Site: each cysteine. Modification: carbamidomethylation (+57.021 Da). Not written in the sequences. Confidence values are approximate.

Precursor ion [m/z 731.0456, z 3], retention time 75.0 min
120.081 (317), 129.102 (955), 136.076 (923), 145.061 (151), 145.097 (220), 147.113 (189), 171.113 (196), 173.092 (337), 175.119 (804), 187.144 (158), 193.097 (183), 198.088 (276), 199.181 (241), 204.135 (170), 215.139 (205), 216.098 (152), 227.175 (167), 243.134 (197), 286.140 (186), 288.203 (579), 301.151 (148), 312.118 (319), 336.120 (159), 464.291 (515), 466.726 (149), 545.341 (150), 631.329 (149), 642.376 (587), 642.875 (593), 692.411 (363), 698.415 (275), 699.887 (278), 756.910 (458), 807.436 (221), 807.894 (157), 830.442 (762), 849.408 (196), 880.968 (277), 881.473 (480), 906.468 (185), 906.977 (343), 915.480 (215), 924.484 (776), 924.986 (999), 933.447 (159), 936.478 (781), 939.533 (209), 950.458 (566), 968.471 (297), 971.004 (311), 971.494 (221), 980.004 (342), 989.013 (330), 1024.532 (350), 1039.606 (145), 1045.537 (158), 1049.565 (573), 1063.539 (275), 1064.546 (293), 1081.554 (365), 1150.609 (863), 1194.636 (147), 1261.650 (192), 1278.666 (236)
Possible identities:
#1 (+43.01)-TAQSTFNDLQDLREQILR - 99%
Precursor mass error: +5.5 ppm; Measured neutral mass: 2190.115 Da; Residues the ladder does not order: L9-D11, L12-I16
Ions assigned:
  924.986 y15++ isotope
  175.119 y1
  924.484 y15++
  830.442 y13++
  642.875 y10++ isotope
  642.376 y10++
  288.203 y2
  464.291 y7++
  881.473 y14++ isotope
  756.910 y12++
  980.004 y16-NH3++
  120.081 Imm-F
  699.887 y11++
  880.968 y14++
  198.088 b2-H2O
  915.480 y15-H2O++
  216.098 b2
  145.061 b1

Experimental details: Species of origin: Homo sapiens. Sample conditions: clinical group: histologically normal; time: adult; material: natural killer cells; extract: basic reversed-phase peptide fractionation; method: basic reversed-phase fractionation, LTQ Orbitrap Elite; fraction: 17. Fragmentation method: HCD.